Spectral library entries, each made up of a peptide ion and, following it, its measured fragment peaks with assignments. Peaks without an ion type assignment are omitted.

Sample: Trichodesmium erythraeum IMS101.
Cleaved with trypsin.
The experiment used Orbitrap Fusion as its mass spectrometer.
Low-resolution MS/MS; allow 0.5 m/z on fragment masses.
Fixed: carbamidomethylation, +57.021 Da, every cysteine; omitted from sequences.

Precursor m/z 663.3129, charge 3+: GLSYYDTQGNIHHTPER
- [136.06]=432 (Imm-Y)
- [143.07]=399 (a2+)
- [171.07]=672 (b2+)
- [175.08]=792 (y1+)
- [401.16]=787 (y3+)
- [465.17]=346 (b8++)
- [502.22]=767 (y4+)
- [550.41]=356 (b10++)
- [605.42]=371 (b16+++)
- [639.26]=376 (y5+)
- [645.31]=413 (y11++)
- [702.81]=395 (y12++)
- [776.33]=610 (y6+)
- [784.26]=999 (y13++)
- [1060.50]=539 (y9+)
- [1289.72]=404 (y11+)
Estimated confidence: 0.99

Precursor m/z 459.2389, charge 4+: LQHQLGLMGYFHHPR
- [136.11]=304 (Imm-Y)
- [175.09]=296 (y1+)
- [242.10]=102 (b2+)
- [255.15]=136 (y2-NH3+)
- [272.17]=999 (y2+)
- [347.14]=333 (y5++)
- [361.18]=123 (b3-H2O+)
- [379.17]=190 (b3+)
- [409.22]=633 (y3+)
- [410.15]=182 (y3+ iso1)
- [457.20]=236 (y7++)
- [490.19]=118 (b4-NH3+ or b9++)
- [507.26]=218 (b4+)
- [522.69]=215 (y8++)
- [546.22]=587 (y4+)
- [659.38]=82 (b6-H2O+)
- [677.30]=201 (b6+)
- [693.31]=360 (y5+)
- [694.36]=192 (y5+ iso1)
- [913.36]=410 (y7+)
- [914.42]=269 (y7+ iso1)
- [1044.39]=116 (y8+)
- [1045.37]=95 (y8+ iso1)
Estimated confidence: 0.99

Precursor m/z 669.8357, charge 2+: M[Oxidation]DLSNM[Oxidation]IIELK
- [129.07]=336 (y1-H2O+)
- [147.11]=336 (y1+)
- [243.16]=238 (y2-NH3+)
- [245.04]=228 (b2-H2O+)
- [260.14]=451 (y2+)
- [263.09]=999 (b2+)
- [371.18]=490 (y3-H2O+)
- [376.09]=408 (b3+)
- [389.19]=321 (y3+)
- [390.26]=105 (y3+ iso1)
- [435.13]=163 (a4+)
- [463.15]=118 (b4+)
- [502.27]=386 (y4+)
- [503.34]=125 (y4+ iso1)
- [559.21]=206 (b5-H2O+)
- [577.21]=114 (b5+)
- [615.32]=314 (y5+)
- [616.28]=152 (y5+ iso1)
- [707.16]=132 (b6-NH3+)
- [762.37]=136 (y6+)
- [963.41]=475 (y8+)
- [964.44]=238 (y8+ iso1)
Estimated confidence: 0.99

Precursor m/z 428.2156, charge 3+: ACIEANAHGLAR
- [175.12]=197 (y1+)
- [204.14]=211 (a2+)
- [229.13]=147 (y2-NH3+)
- [232.11]=315 (b2+)
- [246.14]=480 (y2+)
- [277.16]=317 (y5++)
- [312.69]=79 (y6++)
- [359.19]=118 (y3+)
- [369.73]=77 (y7++)
- [405.18]=162 (y8++)
- [416.27]=999 (y4+)
- [417.22]=291 (y4+ iso1)
- [460.68]=204 (y9-H2O++)
- [469.71]=105 (y9++)
- [526.24]=39 (y10++)
- [536.25]=110 (y5-NH3+)
- [553.30]=826 (y5+)
- [554.30]=232 (y5+ iso1)
- [624.33]=331 (y6+)
- [738.35]=347 (y7+)
- [739.36]=204 (y7+ iso1)
- [792.35]=80 (y8-NH3+)
- [793.38]=41 (y8-NH3+ iso1)
- [809.40]=556 (y8+)
- [810.38]=307 (y8+ iso1)
- [921.45]=89 (y9-NH3+)
- [922.44]=47 (y9-NH3+ iso1)
- [938.46]=297 (y9+)
- [939.47]=171 (y9+ iso1)
Estimated confidence: 0.99

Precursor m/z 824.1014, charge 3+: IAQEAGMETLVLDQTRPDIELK
- [147.11]=436 (y1+)
- [157.11]=306 (a2+)
- [185.07]=492 (b2+)
- [243.17]=240 (y2-NH3+)
- [260.20]=657 (y2+)
- [389.17]=320 (y3+)
- [502.26]=464 (y4+)
- [664.35]=314 (y11++)
- [714.41]=734 (y6+)
- [820.99]=460 (y14++)
- [876.43]=287 (y15-H2O++)
- [885.94]=303 (y15++)
- [979.94]=280 (y17++)
- [1099.58]=790 (y9+)
- [1100.59]=355 (y9+ iso1)
- [1214.62]=501 (y10+)
- [1215.62]=423 (y10+ iso1)
- [1327.64]=999 (y11+)
- [1328.58]=765 (y11+ iso1)
- [1426.69]=406 (y12+)
Estimated confidence: 0.99